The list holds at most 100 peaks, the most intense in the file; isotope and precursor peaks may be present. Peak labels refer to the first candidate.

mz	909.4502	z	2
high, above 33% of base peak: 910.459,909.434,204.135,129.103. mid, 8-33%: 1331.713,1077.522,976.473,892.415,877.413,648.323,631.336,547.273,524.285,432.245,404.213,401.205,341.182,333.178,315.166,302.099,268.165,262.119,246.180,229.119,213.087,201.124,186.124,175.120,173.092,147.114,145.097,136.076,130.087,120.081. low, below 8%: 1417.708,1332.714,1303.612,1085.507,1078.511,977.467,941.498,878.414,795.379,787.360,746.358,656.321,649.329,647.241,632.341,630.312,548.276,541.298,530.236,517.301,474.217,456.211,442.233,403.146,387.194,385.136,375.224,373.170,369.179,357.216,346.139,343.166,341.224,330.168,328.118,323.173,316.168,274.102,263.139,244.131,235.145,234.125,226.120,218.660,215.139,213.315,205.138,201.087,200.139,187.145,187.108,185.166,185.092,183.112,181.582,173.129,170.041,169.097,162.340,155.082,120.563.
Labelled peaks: y1 +K 147.114; y2 +G 204.135; y3 +E 333.178; y4 +A 404.213; y5 +L 517.301; y6 +N 631.336; y7 +D 746.358; y8 +M 877.413; y9 +V 976.473; y10 +T 1077.522; y13 +PDK 1417.708; b2 +AT 173.092; b4 +LD 401.205; b9 941.498; y1-H2O 129.103; y1-NH3 130.087; y2-H2O 186.124; y2-NH3 187.108; y3-H2O 315.166; y4-NH3 387.194; y12-NH3 1303.612; b2-H2O 155.082; b3-H2O 268.165; a2 145.097; int DPD 328.118; int TLD 330.168; int PDK 341.182; int PDKT 442.233; int DPDK 456.211; int PDKTV 541.298; y2 13C 205.138; y3-H2O 13C 316.168; y6 13C 632.341; y8 13C 878.414
Candidate sequences:
#1 ATLDPDKTVMDNLAEGK [0.99]
Chemical formula: C76H128N20O29S | Calculated mass: 1816.8877 Da | Bonds covered: 12 of 16 | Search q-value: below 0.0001 | Protein: ATP-binding protein Uup (uup, B4EVC7) | Measured neutral mass: 1816.886 Da | Stretches of unproven order: A1-T2, L3-D4, P5-K7

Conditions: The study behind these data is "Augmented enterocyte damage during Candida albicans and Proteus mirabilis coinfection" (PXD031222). The study's record names Candida albicans and Proteus mirabilis HI4320. Digested with trypsin. The data come from Q Exactive HF.